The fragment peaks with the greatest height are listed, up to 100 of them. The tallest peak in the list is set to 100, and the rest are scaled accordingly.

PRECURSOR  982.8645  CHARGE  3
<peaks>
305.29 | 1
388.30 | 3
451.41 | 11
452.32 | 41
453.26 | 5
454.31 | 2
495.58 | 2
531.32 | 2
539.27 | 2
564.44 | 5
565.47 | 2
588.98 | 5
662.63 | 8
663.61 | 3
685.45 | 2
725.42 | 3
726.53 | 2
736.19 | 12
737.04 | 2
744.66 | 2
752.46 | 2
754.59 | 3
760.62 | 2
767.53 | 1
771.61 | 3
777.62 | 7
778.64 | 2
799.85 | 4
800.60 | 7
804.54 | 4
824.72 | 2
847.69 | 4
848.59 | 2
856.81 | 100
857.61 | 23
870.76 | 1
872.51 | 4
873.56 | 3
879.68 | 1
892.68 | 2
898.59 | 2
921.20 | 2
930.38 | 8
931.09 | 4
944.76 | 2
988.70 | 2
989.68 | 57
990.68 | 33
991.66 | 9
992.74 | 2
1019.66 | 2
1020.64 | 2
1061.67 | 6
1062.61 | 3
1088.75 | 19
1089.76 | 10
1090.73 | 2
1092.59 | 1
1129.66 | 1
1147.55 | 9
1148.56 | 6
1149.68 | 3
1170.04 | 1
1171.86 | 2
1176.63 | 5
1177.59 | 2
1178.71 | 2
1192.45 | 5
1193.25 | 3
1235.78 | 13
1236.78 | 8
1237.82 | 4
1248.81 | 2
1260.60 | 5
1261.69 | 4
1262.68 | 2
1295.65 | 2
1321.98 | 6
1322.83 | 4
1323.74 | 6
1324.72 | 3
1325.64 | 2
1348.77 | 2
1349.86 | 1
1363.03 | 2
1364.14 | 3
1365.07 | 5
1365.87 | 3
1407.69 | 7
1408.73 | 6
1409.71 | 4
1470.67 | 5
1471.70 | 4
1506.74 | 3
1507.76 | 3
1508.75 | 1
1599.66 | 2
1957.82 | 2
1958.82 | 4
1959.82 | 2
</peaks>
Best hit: [iTRAQ8plex]-M[Oxidation]PPSASAVDFFQLFVPDNVLK[iTRAQ8plex]
Confidence: 99%
Lower-ranked matches: none close
Elemental formula: C123[13C]14H212N30[15N]2O37S
Monoisotopic mass: 2945.5822 Da
Explained intensity: 63%
Neutral mass: 2945.572 Da
Order not fixed by the main ion series: P2-A5, S6-V8, Q12-L13, P16-D17, N18-V19
Labelled peaks:
- y1, 451.41
- b1, 452.32
- b1 iso1, 453.26
- y6++, 495.58
- y2, 564.44
- y2 iso1, 565.47
- b10++, 662.63
- b11++, 736.19
- y4, 777.62
- y4 iso1, 778.64
- b5, 804.54
- b13-H2O++, 847.69
- b13++, 856.81
- b14++, 930.38
- y6, 989.68
- y6 iso1, 990.68
- b8, 1061.67
- b8 iso1, 1062.61
- y7, 1088.75
- y7 iso1, 1089.76
- b9, 1176.63
- b9 iso1, 1177.59
- y8, 1235.78
- y8 iso1, 1236.78
- b10, 1323.74
- b10 iso1, 1324.72
- b11, 1470.67
- b11 iso1, 1471.70

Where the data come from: Derived from Rattus rattus. The proteins had been digested by trypsin. The measurements used LTQ Orbitrap Velos as the mass spectrometer and CID for fragmentation. Fragment tolerance: 0.5 m/z.